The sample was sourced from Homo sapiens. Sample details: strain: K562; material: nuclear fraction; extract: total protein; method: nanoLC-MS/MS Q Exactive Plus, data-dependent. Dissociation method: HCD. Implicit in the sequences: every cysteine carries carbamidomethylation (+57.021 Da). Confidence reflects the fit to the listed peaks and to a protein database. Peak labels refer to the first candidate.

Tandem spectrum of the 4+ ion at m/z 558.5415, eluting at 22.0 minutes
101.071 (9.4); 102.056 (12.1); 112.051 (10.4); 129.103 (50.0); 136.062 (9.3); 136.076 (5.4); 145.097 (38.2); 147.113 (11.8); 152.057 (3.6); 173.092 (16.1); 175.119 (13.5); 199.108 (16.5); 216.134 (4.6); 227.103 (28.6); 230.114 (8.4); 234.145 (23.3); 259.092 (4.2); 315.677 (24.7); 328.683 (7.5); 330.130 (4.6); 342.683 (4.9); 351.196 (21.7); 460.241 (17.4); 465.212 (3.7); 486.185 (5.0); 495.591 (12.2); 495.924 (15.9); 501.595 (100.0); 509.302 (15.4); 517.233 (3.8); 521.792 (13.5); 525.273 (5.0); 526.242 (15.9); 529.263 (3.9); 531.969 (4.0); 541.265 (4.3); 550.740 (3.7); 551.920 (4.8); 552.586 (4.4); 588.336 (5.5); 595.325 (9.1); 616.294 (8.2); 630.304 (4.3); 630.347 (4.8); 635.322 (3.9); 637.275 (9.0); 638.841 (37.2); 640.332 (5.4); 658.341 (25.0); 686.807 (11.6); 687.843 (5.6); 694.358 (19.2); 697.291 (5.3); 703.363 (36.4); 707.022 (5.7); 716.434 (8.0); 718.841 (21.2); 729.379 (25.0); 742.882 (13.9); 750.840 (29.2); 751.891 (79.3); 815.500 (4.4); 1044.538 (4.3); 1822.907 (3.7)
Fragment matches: 147.113: y1, 234.145: y2, 460.241: y4, 588.336: y5, 716.434: y6, 815.500: y7, 509.302: y9++, 595.325: y11++, 638.841: y12++, 703.363: y13++, 751.891: y14++, 501.595: y14+++, 525.273: y15+++, 658.341: b6, 729.379: b7, 129.103: y1-H2O, 216.134: y2-H2O, 173.092: y3-H2O++, 694.358: y13-H2O++, 742.882: y14-H2O++, 541.265: b5-H2O, 640.332: b6-H2O, 630.347: a6, 199.108: internal PE-CO, 227.103: internal PE, 330.130: internal DDV, 486.185: internal PESGD, 102.056: imm(E)
First choice: LSKDDVAPESGDTTVKKPESK
Posterior probability: 99%
Runners-up: n/a
Monoisotopic mass: 2230.1329 Da; Matched intensity: 62%; Bonds covered: 12 of 20; Neutral mass: 2230.137 Da; Order not fixed by the main ion series: L1-V6, G11-D12, P18-E19